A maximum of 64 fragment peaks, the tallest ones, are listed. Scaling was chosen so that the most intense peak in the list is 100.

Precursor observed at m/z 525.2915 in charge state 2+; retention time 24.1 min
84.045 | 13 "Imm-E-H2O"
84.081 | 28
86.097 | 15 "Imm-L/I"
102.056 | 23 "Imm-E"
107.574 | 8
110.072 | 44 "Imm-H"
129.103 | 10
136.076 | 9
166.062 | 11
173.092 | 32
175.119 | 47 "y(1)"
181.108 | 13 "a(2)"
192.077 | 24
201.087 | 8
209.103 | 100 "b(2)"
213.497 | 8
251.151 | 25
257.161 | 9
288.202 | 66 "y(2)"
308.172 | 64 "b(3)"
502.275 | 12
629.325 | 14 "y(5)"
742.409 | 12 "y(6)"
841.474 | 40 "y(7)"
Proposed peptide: AHVLPEDIR [99%]
Mods: none
Calculated mass: 1048.5665 Da
Observed mass: 1048.568 Da
Stretches of unproven order: A1-H2, P5-D7

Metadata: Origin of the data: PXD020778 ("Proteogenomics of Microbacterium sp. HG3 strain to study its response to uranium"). The sample originates from Microbacterium sp. Recorded for this sample: strain: HG3. Protease: trypsin. The peptides were measured on Q Exactive HF.